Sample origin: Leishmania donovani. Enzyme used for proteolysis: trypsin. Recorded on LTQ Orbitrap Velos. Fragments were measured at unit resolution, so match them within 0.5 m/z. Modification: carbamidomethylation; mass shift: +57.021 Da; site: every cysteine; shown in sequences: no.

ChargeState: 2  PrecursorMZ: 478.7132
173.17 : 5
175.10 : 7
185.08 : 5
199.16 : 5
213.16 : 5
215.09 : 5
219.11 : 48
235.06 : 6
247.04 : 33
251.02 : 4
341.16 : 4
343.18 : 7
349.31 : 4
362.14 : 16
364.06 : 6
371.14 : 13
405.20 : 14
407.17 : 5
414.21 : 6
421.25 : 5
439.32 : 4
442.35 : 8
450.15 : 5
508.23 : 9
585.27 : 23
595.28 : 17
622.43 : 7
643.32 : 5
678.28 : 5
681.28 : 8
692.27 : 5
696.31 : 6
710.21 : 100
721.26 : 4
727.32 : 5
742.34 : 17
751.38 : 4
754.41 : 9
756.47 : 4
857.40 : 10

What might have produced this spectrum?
{"VFDSSMDR": 0.99}

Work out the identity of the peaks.
y1+ = 175.10 | a2+ = 219.11 | b2+ = 247.04 | b3+ = 362.14 | y3+ = 421.25 | y4+ = 508.23 | y5+ = 595.28 | y6-H2O+ = 692.27 | y6+ = 710.21 | y7+ = 857.40

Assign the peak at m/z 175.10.
For m/z 175.10, the assignment is y1+: the last residue (R), charge 1+.